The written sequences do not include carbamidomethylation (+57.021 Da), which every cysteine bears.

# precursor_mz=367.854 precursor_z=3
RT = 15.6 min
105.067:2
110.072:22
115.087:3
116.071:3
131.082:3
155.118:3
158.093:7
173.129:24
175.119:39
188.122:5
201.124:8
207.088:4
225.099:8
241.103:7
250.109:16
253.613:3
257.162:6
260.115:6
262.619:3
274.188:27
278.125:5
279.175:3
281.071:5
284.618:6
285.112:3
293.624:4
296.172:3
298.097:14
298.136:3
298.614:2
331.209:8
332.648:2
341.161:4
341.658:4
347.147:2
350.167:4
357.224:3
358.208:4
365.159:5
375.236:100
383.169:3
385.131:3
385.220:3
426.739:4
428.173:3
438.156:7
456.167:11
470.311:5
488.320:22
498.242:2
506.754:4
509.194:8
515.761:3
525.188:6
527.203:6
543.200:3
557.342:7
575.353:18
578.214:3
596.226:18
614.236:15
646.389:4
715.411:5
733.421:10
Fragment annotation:
175.119  y1
375.236  y3
188.122  y3^2
488.320  y4
158.093  y1-17
357.224  y3-18
358.208  y3-17
470.311  y4-18
Call: SENPGEISLR
Conf.: highly likely, 90%
PTMs: none
Intensity explained: 33%
From protein: Sorting nexin-18 (SNX18, Q96RF0)
Protein positions: 13-22
Protein's organism: Homo sapiens
Residues whose order the peaks leave open: S1-E6, S8-L9

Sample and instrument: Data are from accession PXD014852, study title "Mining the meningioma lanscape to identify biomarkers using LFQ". The sample originates from Homo sapiens. Enzyme: trypsin. Measured on Q Exactive (HCD).